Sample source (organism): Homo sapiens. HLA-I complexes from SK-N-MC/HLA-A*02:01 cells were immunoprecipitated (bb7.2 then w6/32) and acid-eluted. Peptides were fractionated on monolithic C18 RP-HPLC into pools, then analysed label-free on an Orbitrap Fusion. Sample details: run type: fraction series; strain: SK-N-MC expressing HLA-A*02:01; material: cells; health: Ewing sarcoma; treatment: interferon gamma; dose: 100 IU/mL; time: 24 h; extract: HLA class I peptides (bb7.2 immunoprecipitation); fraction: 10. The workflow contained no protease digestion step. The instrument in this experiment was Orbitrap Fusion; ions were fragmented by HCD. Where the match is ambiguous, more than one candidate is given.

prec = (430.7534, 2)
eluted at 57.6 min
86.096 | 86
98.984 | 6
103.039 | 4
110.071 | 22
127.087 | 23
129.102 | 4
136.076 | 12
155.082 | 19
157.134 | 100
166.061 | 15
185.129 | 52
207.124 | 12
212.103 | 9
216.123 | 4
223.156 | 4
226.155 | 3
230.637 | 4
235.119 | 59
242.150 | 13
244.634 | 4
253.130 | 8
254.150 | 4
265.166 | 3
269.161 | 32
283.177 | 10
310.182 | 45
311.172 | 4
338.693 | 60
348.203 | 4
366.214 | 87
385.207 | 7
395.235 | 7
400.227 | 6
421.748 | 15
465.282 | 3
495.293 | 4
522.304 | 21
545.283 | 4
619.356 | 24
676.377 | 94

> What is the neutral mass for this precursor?
859.492 Da, i.e. (m/z − 1.00728) × 2.

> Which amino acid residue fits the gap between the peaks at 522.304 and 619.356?
The spacing of 97.052 matches proline (P), whose residue mass is 97.053.

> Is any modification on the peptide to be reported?
No reportable modification.

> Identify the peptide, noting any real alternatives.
{"ALGPGVPHI": "99%"}

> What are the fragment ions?
157.134 a2
676.377 y7
366.214 y3
86.096 Imm-L/I
338.693 y7²⁺
235.119 internal PH
185.129 b2
310.182 y6²⁺
269.161 y2
619.356 y6
127.087 internal GP-CO
110.071 Imm-H
522.304 y5
155.082 internal GP
421.748 p-H2O²⁺
242.150 b3
207.124 internal PH-CO
212.103 internal GPG
395.235 y8²⁺
348.203 y3-H2O
311.172 internal GPGV
495.293 b6
254.150 internal PGV
465.282 y4

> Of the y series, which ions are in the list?
y2, y3, y4, y5, y6, y7 and y8.